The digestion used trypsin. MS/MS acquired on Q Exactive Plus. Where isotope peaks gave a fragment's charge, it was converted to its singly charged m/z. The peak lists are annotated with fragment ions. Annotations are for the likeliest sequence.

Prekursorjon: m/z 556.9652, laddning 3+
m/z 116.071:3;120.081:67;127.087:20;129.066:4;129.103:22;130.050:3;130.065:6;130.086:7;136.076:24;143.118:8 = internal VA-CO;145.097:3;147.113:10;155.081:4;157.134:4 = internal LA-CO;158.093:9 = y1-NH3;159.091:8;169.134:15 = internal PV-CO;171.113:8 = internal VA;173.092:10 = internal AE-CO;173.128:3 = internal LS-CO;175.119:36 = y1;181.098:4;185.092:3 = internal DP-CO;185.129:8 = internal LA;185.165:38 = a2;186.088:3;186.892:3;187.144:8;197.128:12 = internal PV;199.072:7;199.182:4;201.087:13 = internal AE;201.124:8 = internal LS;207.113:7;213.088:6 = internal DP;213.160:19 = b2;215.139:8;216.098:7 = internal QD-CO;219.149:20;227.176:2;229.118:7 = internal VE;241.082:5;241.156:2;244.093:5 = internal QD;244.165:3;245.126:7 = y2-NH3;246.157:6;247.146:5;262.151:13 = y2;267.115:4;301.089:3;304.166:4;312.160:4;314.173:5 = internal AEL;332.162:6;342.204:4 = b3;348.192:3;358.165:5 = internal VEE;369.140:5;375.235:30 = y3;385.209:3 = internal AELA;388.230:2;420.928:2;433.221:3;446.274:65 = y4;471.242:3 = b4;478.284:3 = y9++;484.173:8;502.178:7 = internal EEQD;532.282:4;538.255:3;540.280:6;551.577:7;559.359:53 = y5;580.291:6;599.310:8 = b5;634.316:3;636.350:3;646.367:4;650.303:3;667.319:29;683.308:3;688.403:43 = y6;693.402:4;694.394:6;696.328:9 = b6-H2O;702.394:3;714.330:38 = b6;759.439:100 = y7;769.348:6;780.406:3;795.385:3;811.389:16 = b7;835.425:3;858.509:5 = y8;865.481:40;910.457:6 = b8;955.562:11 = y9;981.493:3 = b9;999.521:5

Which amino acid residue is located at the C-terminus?
R = arginine.

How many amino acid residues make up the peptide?
The peptide is 15 residues long.

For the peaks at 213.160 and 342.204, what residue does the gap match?
gap=129.044; residue=glutamate (E); residue mass=129.043

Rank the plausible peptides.
LVEEQDPVAELALSR
Match probability: 0.99

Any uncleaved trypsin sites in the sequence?
There are none.

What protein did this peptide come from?
Fructokinase (mak, A0AAW6S657), residues 213 to 227; number of other genes with the same peptide: 5.